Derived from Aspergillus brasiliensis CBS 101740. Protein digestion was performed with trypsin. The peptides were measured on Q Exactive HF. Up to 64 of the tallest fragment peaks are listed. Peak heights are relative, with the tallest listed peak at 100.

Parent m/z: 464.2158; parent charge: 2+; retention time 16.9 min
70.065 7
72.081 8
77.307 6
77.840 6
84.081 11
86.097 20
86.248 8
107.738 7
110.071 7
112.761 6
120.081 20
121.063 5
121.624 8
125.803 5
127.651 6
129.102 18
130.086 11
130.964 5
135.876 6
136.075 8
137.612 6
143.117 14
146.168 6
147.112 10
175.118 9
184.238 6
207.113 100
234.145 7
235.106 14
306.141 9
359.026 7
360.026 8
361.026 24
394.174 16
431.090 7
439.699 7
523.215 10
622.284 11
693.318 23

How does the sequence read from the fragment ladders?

The precursor ion (m/z 464.2158, charge 2+) has a neutral mass of 926.417 Da.

y series read C-terminus first; origin at water plus a proton (19.018):
y1 147.112: +128.094 = K
y2 234.145: +87.033 = S
y3 394.174: +160.029 = C(+57.02)
y4 523.215: +129.041 = E
y5 622.284: +99.069 = V
y6 693.318: +71.034 = A
Last y -> MH+ (whole peptide): 234.11 = tentatively A + Y, or F + S, or H + P, order unknown

b ions: N-terminus first, starting mass one proton (1.007):
b2 235.106: +234.099 = tentatively A + Y, or F + S, or H + P, order unknown
b3 306.141: +71.035 = A

Sequence with mass gaps: [234.099]AVEC[Carbamidomethyl]SK.

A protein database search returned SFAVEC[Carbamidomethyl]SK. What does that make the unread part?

Gap 234.099 -> SF (234.100)
Whole peptide: calculated 926.417 Da, measured 926.417.

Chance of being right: 99%
Fragment assignments: y_1+ at 147.11, y_2+ at 234.15, y_3+ at 394.17, y_4+ at 523.22, y_5+ at 622.28, y_6+ at 693.32, b_2+ at 235.11, b_3+ at 306.14, y_1-H2O+ at 129.10, y_1-NH3+ at 130.09, a_2+ at 207.11, Imm-V at 72.08, Imm-K-NH3 at 84.08, Imm-F at 120.08